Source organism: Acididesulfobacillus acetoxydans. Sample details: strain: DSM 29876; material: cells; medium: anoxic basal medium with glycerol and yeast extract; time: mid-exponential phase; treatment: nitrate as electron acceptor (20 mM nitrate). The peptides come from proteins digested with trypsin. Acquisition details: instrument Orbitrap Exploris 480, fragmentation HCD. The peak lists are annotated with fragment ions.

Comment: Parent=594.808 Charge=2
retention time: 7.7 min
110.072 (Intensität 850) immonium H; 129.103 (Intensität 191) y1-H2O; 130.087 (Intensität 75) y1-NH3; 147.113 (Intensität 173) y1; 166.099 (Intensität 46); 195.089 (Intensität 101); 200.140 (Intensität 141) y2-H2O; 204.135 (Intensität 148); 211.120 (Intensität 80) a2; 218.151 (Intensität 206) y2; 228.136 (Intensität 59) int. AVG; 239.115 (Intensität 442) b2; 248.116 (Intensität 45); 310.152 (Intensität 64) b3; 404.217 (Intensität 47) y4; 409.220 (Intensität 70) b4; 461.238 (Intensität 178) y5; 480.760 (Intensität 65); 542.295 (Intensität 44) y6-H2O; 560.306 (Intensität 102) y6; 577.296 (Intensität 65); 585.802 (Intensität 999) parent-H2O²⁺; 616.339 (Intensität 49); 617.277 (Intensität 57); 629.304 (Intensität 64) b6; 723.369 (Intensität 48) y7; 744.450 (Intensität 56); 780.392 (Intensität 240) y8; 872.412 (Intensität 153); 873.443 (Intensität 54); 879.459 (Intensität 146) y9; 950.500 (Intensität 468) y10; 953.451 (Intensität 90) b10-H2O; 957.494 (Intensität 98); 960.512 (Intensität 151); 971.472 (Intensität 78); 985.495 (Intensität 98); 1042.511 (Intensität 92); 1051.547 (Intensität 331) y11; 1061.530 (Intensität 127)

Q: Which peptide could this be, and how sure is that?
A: HTAVGYVGGEAK
Certainty: 99%

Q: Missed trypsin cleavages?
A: Missed sites: 0.

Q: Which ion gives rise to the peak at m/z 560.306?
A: At m/z 560.306 the ion is y6, which denotes the last 6 residues (VGGEAK), charge 1+.

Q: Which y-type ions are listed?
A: y1, y2, y4, y5, y6, y7, y8, y9, y10 and y11.